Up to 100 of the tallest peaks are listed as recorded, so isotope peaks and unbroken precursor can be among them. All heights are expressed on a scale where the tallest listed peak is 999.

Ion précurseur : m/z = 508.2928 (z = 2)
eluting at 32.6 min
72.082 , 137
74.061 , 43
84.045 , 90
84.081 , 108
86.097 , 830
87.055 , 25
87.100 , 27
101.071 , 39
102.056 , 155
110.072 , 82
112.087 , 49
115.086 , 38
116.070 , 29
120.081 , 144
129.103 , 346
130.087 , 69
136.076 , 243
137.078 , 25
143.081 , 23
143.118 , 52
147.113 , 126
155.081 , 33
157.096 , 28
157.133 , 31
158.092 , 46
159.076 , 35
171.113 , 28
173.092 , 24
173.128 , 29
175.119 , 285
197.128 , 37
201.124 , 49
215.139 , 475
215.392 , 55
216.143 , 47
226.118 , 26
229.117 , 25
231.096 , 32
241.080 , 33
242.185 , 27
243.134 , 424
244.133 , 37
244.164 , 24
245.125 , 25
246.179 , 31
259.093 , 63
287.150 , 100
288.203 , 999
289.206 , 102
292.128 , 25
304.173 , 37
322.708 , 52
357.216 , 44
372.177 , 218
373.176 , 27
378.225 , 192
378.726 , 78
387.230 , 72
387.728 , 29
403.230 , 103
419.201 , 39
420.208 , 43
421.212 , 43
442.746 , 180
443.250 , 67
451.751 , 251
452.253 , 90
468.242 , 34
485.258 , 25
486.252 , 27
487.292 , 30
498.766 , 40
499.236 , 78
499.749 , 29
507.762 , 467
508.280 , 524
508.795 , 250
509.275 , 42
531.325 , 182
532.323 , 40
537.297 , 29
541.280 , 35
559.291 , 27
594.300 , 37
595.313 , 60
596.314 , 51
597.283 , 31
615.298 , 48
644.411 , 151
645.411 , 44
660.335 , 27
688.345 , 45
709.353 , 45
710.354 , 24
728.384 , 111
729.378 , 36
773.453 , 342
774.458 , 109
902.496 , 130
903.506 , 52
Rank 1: IEEIKDLR - firm
Modified residues: none
Formula: C44H78N12O15
Precursor mass error: +0.1 ppm
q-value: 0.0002
Protein match: Uncharacterized protein (Esi_0006_0221, D8LQP1)
Location: 232-239
Neutral mass: 1014.571 Da
Stretches of unproven order: none
Annotated peaks: imm E-H2O = 84.045; imm K-NH3 = 84.081; imm L/I = 86.097; imm L/I 13C = 87.100; imm E = 102.056; imm R-NH3 = 112.087; y1-NH3+ = 158.092; y1+ = 175.119; internal DL-CO = 201.124; a2+ = 215.139; a2+ 13C = 216.143; internal DL = 229.117; internal EE-CO = 231.096; internal EE-H2O = 241.080; internal IK = 242.185; b2+ = 243.134; internal EE = 259.093; y2+ = 288.203; y2+ 13C = 289.206; y5++ = 322.708; internal IKD = 357.216; b3+ = 372.177; y6-H2O++ = 378.225; y6-H2O++ 13C = 378.726; y6++ = 387.230; y6++ 13C = 387.728; y3+ = 403.230; y7-H2O++ = 442.746; y7-H2O++ 13C = 443.250; y7++ = 451.751; y7++ 13C = 452.253; b4+ = 485.258; y4+ = 531.325; y5+ = 644.411; y5+ 13C = 645.411; b6+ = 728.384; y6+ = 773.453; y6+ 13C = 774.458; y7+ = 902.496; y7+ 13C = 903.506

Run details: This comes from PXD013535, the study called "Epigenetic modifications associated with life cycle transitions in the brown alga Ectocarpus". The origin of the sample is Ectocarpus siliculosus. Sample conditions: strain: Ec32; material: histones from isolated nuclei; extract: acid-extracted histones, SDS-PAGE gel band, protease digest. The digest was prepared with trypsin. Mass spectrometer: Q Exactive HF-X. Fragmentation method: HCD.